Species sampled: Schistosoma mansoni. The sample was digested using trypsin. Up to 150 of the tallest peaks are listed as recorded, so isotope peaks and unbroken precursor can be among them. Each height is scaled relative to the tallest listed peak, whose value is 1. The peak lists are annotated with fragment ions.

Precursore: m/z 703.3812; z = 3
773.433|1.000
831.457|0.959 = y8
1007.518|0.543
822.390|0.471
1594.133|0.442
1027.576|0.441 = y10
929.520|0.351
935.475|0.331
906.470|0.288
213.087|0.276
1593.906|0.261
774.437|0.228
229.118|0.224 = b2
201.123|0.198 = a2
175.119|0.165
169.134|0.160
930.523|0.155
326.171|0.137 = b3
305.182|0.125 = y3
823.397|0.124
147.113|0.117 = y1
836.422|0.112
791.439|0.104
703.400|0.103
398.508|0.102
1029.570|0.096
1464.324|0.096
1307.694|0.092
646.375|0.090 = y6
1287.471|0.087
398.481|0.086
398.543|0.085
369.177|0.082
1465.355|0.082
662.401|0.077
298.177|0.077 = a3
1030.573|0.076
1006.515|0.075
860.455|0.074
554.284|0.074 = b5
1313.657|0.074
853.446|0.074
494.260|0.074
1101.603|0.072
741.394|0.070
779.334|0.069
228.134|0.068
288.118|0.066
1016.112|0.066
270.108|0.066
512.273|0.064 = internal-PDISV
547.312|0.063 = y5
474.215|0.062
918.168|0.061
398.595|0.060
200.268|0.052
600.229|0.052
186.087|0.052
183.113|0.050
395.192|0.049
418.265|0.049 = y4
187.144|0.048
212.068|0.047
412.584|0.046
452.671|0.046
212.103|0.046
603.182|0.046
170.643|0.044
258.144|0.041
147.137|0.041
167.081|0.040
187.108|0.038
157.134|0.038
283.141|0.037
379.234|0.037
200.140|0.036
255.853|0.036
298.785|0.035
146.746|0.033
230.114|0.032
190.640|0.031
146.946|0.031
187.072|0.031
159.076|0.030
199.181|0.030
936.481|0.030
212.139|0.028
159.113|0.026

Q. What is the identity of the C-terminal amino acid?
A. That is lysine (K).

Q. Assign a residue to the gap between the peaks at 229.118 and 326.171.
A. The gap equals 97.053 and corresponds to proline (P), which has a residue mass of 97.053.

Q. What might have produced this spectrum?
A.
1. LDPDISVLNNPVGQVEIGTK	99%
Apparently also in the isolation window: ADTLTDEINFLR (2+, m/z 704.36): y1 (175.12), b2 (187.07), b3 (288.12), y5 (662.40), y6 (791.44), y7 (906.47), y8 (1007.52)